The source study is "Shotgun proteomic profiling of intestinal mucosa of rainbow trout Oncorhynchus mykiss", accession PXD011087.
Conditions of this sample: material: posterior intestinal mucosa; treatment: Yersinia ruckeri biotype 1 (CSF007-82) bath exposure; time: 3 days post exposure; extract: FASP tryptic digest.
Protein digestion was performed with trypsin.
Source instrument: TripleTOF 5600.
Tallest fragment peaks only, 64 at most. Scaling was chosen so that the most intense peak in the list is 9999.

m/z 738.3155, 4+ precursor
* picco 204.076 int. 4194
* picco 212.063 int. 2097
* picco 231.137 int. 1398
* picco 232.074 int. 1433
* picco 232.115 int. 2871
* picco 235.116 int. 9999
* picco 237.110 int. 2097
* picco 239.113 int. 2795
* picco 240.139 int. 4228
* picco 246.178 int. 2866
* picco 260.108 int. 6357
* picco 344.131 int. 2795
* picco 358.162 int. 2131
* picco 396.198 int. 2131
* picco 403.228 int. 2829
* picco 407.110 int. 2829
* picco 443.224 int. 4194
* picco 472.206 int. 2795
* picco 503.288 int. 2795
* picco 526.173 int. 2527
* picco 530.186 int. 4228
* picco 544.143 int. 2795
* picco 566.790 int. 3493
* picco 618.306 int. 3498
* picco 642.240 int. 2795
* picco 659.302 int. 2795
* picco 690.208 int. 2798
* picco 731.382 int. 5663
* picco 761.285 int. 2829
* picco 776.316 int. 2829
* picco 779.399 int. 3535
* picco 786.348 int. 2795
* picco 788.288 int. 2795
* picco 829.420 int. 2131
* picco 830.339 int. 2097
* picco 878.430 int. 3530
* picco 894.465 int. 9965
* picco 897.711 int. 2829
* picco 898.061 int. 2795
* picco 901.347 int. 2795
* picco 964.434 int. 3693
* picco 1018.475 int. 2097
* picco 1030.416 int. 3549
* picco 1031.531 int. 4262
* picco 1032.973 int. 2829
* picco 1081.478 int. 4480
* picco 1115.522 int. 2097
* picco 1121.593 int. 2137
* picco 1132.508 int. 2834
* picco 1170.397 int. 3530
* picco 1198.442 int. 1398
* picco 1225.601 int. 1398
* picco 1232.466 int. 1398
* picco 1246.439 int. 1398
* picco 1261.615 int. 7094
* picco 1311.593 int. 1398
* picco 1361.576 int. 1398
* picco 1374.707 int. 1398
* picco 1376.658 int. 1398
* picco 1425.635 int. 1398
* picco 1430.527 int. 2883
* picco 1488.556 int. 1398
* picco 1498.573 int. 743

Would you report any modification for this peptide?
Yes, this peptide carries carbamidomethylation on C2 and carbamidomethylation on C11.

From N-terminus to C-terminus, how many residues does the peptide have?
24 residues long.

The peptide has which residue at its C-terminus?
That is lysine (K).

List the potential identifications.
VC(cam)ADNNDPHMC(cam)DFIETHYLDEQVK
Estimated confidence: 99%

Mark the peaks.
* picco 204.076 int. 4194 ?
* picco 212.063 int. 2097 ?
* picco 231.137 int. 1398 ?
* picco 232.074 int. 1433 ?
* picco 232.115 int. 2871 a2
* picco 235.116 int. 9999 ?
* picco 237.110 int. 2097 ?
* picco 239.113 int. 2795 ?
* picco 240.139 int. 4228 ?
* picco 246.178 int. 2866 y2
* picco 260.108 int. 6357 b2
* picco 344.131 int. 2795 ?
* picco 358.162 int. 2131 internal-LDE
* picco 396.198 int. 2131 ?
* picco 403.228 int. 2829 ?
* picco 407.110 int. 2829 internal-MC(cam)D
* picco 443.224 int. 4194 ?
* picco 472.206 int. 2795 internal-DEQV
* picco 503.288 int. 2795 y4
* picco 526.173 int. 2527 ?
* picco 530.186 int. 4228 ?
* picco 544.143 int. 2795 ?
* picco 566.790 int. 3493 y9 2+
* picco 618.306 int. 3498 y5
* picco 642.240 int. 2795 ?
* picco 659.302 int. 2795 ?
* picco 690.208 int. 2798 ?
* picco 731.382 int. 5663 y6
* picco 761.285 int. 2829 ?
* picco 776.316 int. 2829 ?
* picco 779.399 int. 3535 ?
* picco 786.348 int. 2795 ?
* picco 788.288 int. 2795 internal-PHMC(cam)DF
* picco 829.420 int. 2131 ?
* picco 830.339 int. 2097 ?
* picco 878.430 int. 3530 ?
* picco 894.465 int. 9965 y7
* picco 897.711 int. 2829 y22 3+
* picco 898.061 int. 2795 ?
* picco 901.347 int. 2795 b15-NH3 2+
* picco 964.434 int. 3693 y15 2+
* picco 1018.475 int. 2097 ?
* picco 1030.416 int. 3549 ?
* picco 1031.531 int. 4262 y8
* picco 1032.973 int. 2829 y16 2+
* picco 1081.478 int. 4480 y17 2+
* picco 1115.522 int. 2097 y9-NH3
* picco 1121.593 int. 2137 ?
* picco 1132.508 int. 2834 ?
* picco 1170.397 int. 3530 ?
* picco 1198.442 int. 1398 ?
* picco 1225.601 int. 1398 ?
* picco 1232.466 int. 1398 ?
* picco 1246.439 int. 1398 ?
* picco 1261.615 int. 7094 y10
* picco 1311.593 int. 1398 ?
* picco 1361.576 int. 1398 ?
* picco 1374.707 int. 1398 y11
* picco 1376.658 int. 1398 ?
* picco 1425.635 int. 1398 ?
* picco 1430.527 int. 2883 ?
* picco 1488.556 int. 1398 ?
* picco 1498.573 int. 743 ?

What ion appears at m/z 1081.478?
m/z 1081.478 represents y17 2+, namely the last 17 residues (PHMCDFIETHYLDEQVK), charge 2+.

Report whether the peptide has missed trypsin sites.
Missed cleavages: none.